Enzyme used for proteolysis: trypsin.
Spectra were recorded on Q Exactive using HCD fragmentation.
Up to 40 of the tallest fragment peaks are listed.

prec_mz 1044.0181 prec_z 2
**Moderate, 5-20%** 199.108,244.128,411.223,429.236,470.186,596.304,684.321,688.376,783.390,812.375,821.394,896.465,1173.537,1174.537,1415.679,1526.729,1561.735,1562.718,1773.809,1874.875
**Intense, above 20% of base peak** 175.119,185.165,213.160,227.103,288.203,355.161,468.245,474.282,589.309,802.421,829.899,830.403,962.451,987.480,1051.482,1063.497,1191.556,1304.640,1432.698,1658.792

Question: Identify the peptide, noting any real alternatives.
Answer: VITDPEQLQTC(+57.02)NVDWLR - secure

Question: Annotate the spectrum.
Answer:
- y1, 175.119
- a2, 185.165
- internal-PE-CO, 199.108
- b2, 213.160
- internal-PE, 227.103
- y2, 288.203
- internal-PEQ, 355.161
- b4-H2O, 411.223
- b4, 429.236
- internal-PEQL, 468.245
- internal-DPEQ, 470.186
- y3, 474.282
- y4, 589.309
- internal-PEQLQ, 596.304
- y5, 688.376
- b7, 783.390
- y6, 802.421
- y13-NH3^2, 821.394
- y13^2, 829.899
- y13^2 13C, 830.403
- b8, 896.465
- y7, 962.451
- y8, 1063.497
- y9-H2O, 1173.537
- y9-NH3, 1174.537
- y9, 1191.556
- y10, 1304.640
- y11-NH3, 1415.679
- y11, 1432.698
- y12, 1561.735
- y13, 1658.792
- y14, 1773.809
- y15, 1874.875

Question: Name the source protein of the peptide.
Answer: D-2-hydroxyglutarate dehydrogenase, mitochondrial (D2hgdh, P84850), residues 92 to 108; number of other genes with the same peptide: 1.

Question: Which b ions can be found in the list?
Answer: b2, b4, b7 and b8.

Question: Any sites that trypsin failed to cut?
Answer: None were missed.

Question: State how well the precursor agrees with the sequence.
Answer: The m/z calculates to 1044.0149, so the error is +3.0 ppm.